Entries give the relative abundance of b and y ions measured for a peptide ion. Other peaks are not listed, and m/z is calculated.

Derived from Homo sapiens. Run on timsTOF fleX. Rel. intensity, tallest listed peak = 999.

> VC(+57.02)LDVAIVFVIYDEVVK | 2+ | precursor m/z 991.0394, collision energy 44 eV
488.217	166	b4
587.286	999	b5
658.323	999	b6
752.383	796	y6
771.407	759	b7
865.467	888	y7
870.475	185	b8
964.535	684	y8
1111.603	925	y9
1116.612	166	b10
1210.672	684	y10
1323.756	629	y11
1394.793	444	y12

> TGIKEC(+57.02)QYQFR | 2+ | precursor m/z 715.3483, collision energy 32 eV
450.246	952	y3
613.309	624	y4
901.398	999	y6
980.451	421	b8
1030.441	437	y7
1158.536	156	y8

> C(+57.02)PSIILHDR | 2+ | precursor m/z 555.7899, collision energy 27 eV
290.146	209	y2
345.123	999	b3
427.205	408	y3
458.207	191	b4
540.289	434	y4
571.291	348	b5
653.373	487	y5
684.375	287	b6
766.457	460	y6
853.489	799	y7
936.461	191	b8
950.542	426	y8

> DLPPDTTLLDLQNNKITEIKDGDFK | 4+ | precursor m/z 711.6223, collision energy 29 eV
294.181	82	y2
466.230	442	y4
581.257	385	y5
583.309	999	y10²⁺
704.378	540	y12²⁺
709.352	352	y6
761.399	369	y13²⁺
825.428	369	y14²⁺
853.430	295	b8
881.970	352	y15²⁺
939.484	737	y16²⁺
966.514	401	b9
1052.526	598	y9
1153.616	82	y20²⁺

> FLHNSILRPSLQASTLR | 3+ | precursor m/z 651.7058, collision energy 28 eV
398.219	999	b3
476.283	530	y4
486.777	601	y9²⁺
491.285	707	b8²⁺
512.262	371	b4
599.294	97	b5
621.370	274	y11²⁺
721.428	362	y13²⁺
739.417	398	b13²⁺
778.449	469	y14²⁺
782.933	654	b14²⁺
846.979	690	y15²⁺
972.547	583	y9

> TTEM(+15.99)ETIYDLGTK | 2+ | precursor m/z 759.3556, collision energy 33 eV
418.266	670	y4
479.181	749	b4
533.293	683	y5
608.223	552	b5
696.356	894	y6
709.271	263	b6
809.440	145	y7
822.355	486	b7
910.488	999	y8
1039.531	276	y9
1100.445	631	b9
1186.566	828	y10
1315.609	697	y11

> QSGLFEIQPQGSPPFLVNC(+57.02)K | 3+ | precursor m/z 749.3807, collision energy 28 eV
421.186	434	y3
487.760	594	y8²⁺
520.255	384	y4
531.276	594	y9²⁺
533.272	521	b5
559.787	470	y10²⁺
662.314	319	b6
672.342	999	y12²⁺
736.372	326	y13²⁺
775.398	376	b7
780.407	319	y6
792.914	246	y14²⁺
857.435	239	y15²⁺
877.460	246	y7
903.457	449	b8
974.513	348	y8
1016.022	362	y18²⁺
1118.566	80	y10
1128.568	290	b10
1272.622	166	b12
1343.678	72	y12

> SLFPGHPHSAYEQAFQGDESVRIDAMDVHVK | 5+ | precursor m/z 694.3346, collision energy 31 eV
348.192	400	b3
482.309	764	y4
502.266	374	b5
514.266	712	y9²⁺
639.325	191	b6
662.309	903	b12²⁺
685.366	617	y12²⁺
726.339	495	b13²⁺
749.888	565	y13²⁺
761.857	660	b14²⁺
799.413	200	y7
835.392	686	b15²⁺
835.912	999	y15²⁺
899.941	408	y16²⁺
973.475	539	y17²⁺
1073.023	261	y19²⁺
1282.694	165	y11
1323.612	321	b12

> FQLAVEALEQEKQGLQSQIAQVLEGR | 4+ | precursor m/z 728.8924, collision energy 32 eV
276.134	300	b2
351.201	367	y6²⁺
361.183	130	y3
389.218	278	b3
443.261	318	y8²⁺
460.255	107	b4
474.267	121	y4
559.324	220	b5
573.336	314	y5
614.836	278	y11²⁺
688.366	54	b6
701.394	708	y6
757.896	376	b13²⁺
759.404	197	b7
772.431	999	y7
827.965	242	y15²⁺
842.949	399	b15²⁺
872.488	161	b8
885.515	336	y8
892.487	45	y16²⁺
906.978	314	b16²⁺
950.494	466	b17²⁺
956.516	94	y17²⁺
1001.530	345	b9
1013.574	197	y9
1014.523	242	b18²⁺
1021.037	45	y18²⁺
1071.066	40	b19²⁺
1077.579	282	y19²⁺
1100.606	242	y10
1106.584	264	b20²⁺
1113.098	220	y20²⁺
1170.613	376	b21²⁺
1228.664	40	y11
1258.631	103	b11
1276.690	90	b23²⁺